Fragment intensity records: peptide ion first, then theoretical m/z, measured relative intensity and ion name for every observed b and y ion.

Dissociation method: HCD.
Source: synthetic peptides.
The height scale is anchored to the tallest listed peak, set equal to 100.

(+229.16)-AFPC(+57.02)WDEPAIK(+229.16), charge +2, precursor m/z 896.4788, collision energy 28
301.207 ... 40 (b1)
376.276 ... 41 (y1)
448.276 ... 100 (b2)
489.360 ... 9 (y2)
545.328 ... 2 (b3)
560.397 ... 2 (y3)
657.450 ... 50 (y4)
672.845 ... 15 (y9++)
705.359 ... 7 (b4)
746.379 ... 22 (y10++)
786.492 ... 37 (y5)
891.438 ... 7 (b5)
901.519 ... 10 (y6)
1006.465 ... 29 (b6)
1087.599 ... 6 (y7)
1135.508 ... 17 (b7)
1247.629 ... 2 (y8)
1303.598 ... 3 (b9)
1344.682 ... 30 (y9)
1416.682 ... 6 (b10)
1491.750 ... 5 (y10)

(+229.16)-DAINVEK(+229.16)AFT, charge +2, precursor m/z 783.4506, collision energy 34
267.134 ... 2 (y2)
345.197 ... 100 (b1)
416.234 ... 82 (b2)
529.318 ... 49 (b3)
614.869 ... 73 (b7++)
643.361 ... 43 (b4)
650.387 ... 80 (b8++)
695.429 ... 23 (y4)
723.922 ... 57 (b9++)
742.430 ... 23 (b5)
824.472 ... 15 (y5)
871.472 ... 20 (b6)
923.540 ... 8 (y6)
1037.583 ... 18 (y7)
1150.667 ... 7 (y8)
1221.704 ... 9 (y9)

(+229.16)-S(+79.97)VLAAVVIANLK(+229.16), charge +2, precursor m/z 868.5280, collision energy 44
376.276 ... 100 (y1)
397.169 ... 50 (b1)
489.360 ... 39 (y2)
496.237 ... 4 (b2)
603.403 ... 39 (y3)
609.321 ... 21 (b3)
674.440 ... 45 (y4)
680.358 ... 21 (b4)
751.395 ... 17 (b5)
787.524 ... 26 (y5)
850.464 ... 11 (b6)
886.592 ... 16 (y6)
949.532 ... 4 (b7)
985.661 ... 7 (y7)
1056.698 ... 6 (y8)
1127.735 ... 5 (y9)

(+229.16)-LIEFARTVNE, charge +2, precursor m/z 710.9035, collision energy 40
148.060 ... 6 (y1)
262.103 ... 24 (y2)
343.254 ... 100 (b1)
361.172 ... 2 (y3)
456.338 ... 39 (b2)
480.297 ... 28 (b6++)
530.821 ... 9 (b7++)
580.355 ... 8 (b8++)
585.381 ... 71 (b3)
618.321 ... 7 (y5)
637.377 ... 13 (b9++)
689.358 ... 11 (y6)
732.449 ... 47 (b4)
803.486 ... 24 (b5)
836.426 ... 29 (y7)
965.469 ... 19 (y8)
1078.553 ... 29 (y9)

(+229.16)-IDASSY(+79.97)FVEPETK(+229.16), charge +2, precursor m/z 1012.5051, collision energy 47
343.254 ... 27 (b1)
376.276 ... 22 (y1)
458.281 ... 100 (b2)
477.323 ... 24 (y2)
529.318 ... 23 (b3)
606.366 ... 4 (y3)
616.350 ... 21 (b4)
703.419 ... 35 (y4)
832.461 ... 3 (y5)
946.412 ... 5 (b6)
1093.480 ... 3 (b7)

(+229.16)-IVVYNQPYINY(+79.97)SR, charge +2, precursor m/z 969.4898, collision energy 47
175.119 ... 23 (y1)
262.151 ... 8 (y2)
343.254 ... 100 (b1)
442.323 ... 64 (b2)
505.181 ... 3 (y3)
541.391 ... 35 (b3)
619.224 ... 5 (y4)
704.454 ... 10 (b4)
732.308 ... 3 (y5)
818.497 ... 7 (b5)
946.556 ... 3 (b6)
992.424 ... 4 (y7)